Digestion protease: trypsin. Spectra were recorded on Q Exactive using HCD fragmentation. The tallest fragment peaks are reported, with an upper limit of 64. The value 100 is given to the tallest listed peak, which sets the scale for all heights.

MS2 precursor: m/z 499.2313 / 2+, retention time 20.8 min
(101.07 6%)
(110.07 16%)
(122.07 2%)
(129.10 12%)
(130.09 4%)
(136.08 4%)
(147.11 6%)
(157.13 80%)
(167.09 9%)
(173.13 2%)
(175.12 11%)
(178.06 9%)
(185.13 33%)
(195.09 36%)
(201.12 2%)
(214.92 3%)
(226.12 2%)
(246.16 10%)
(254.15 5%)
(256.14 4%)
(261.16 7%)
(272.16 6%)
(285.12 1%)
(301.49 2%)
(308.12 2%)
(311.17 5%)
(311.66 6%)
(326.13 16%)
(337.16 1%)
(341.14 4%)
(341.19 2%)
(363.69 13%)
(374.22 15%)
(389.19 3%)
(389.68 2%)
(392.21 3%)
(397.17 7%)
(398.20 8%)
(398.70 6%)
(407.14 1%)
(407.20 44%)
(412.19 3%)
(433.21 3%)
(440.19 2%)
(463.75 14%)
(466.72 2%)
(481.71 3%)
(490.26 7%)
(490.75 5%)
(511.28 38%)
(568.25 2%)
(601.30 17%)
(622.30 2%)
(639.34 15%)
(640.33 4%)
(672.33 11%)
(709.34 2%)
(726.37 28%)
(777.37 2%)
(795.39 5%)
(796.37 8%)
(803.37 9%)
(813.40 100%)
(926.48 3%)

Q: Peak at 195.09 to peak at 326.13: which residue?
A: Between the peaks lies a gap of 131.04, matching methionine (M), for which the residue mass is 131.04.

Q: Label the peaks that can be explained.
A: y1 147.11, y2 261.16, y4 433.21, y6 601.30, y7 672.33, y8 803.37, b2 195.09, b3 326.13, b4 397.17, y1-H2O 129.10, y1-NH3 130.09, b3-H2O 308.12, a2 167.09, internal-PAG 226.12, internal-PAGD 341.14, immonium H 110.07

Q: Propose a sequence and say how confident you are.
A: GHMAPAGDNK
Confidence: 0.99
Probably co-isolated: ALSSQHQAR/2 at m/z 499.26, with y1 175.12, b2 185.13, y2 246.16, b3 272.16, y3 374.22, y4 511.28, y5 639.34, y6 726.37, y7 813.40, y8 926.48